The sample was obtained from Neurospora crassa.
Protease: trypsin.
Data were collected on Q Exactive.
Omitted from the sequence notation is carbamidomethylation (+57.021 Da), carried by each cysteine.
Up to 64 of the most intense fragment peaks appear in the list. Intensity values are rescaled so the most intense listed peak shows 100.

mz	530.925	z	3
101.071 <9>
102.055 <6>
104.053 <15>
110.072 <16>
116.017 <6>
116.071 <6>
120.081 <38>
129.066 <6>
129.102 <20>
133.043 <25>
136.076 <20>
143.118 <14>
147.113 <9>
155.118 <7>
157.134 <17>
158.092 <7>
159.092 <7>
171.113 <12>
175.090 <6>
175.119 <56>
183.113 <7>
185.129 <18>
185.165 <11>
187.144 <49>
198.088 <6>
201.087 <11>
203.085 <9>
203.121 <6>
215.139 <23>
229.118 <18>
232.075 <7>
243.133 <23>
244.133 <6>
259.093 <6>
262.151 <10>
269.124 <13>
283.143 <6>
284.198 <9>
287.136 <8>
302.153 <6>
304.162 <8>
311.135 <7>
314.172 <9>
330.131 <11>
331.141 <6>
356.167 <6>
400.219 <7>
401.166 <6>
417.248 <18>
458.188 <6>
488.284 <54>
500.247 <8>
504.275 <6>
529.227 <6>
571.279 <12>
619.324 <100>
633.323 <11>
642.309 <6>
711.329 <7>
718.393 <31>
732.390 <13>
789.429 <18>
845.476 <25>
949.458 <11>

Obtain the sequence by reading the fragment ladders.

The neutral mass of the precursor (m/z 530.925, 3+) is 1589.753 Da.

In the y series, reading runs from the C-terminus and begins at water plus a proton (19.018):
y1 175.119: +156.101 = R
y2 304.162: +129.043 = E
y3 417.248: +113.086 = L/I
y4 488.284: +71.036 = A
y5 619.324: +131.040 = M
y6 718.393: +99.069 = V
y7 789.429: +71.036 = A
y8 949.458: +160.029 = C(+57.02)
Gap between the last y ion and the whole peptide (MH+): 641.30 = a gap of unknown composition

From a start of one proton (1.007), the b ions read from the N-terminal end:
b2 185.129: +184.122 = a mass that would fit A + L/I
b3 314.172: +129.043 = E
b(n) 571.279: +257.107 = a mass that would fit A + W, or E + Q
b(n) 642.309: +71.030 = A

Partial sequence: [184.122]E[257.107]ACAVMALER. Leu and Ile weigh the same, so both are written L.

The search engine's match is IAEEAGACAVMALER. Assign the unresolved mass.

184.122: IA, 184.121 by calculation
257.107: EAG, 257.101 by calculation
The peptide's calculated mass is 1589.754 Da.

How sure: 0.99
Explained peaks:
| m/z | ion |
|---|---|
| 619.32 | y5 |
| 175.12 | y1 |
| 488.28 | y4 |
| 718.39 | y6 |
| 133.04 | imm C(cam) |
| 243.13 | int(LE) |
| 215.14 | int(LE-CO) |
| 789.43 | y7 |
| 185.13 | b2 |
| 417.25 | y3 |
| 157.13 | a2 |
| 104.05 | imm M |
| 143.12 | int(AV-CO) |
| 571.28 | b6 |
| 171.11 | int(AV) |
| 201.09 | int(AE) |
| 949.46 | y8 |
| 330.13 | int(AEE) |
| 203.09 | int(MA) |
| 101.07 | int(AG-CO) |
| 314.17 | b3 |
| 287.14 | y2-NH3 |
| 304.16 | y2 |
| 158.09 | y1-NH3 |
| 232.08 | int(AC) |
| 400.22 | y3-NH3 |
| 102.06 | imm E |
| 175.09 | int(MA-CO) |
| 129.07 | int(AG) |
| 302.15 | int(AVM) |
| 642.31 | b7 |
| 401.17 | int(AEEA) |
| 259.09 | int(EE) |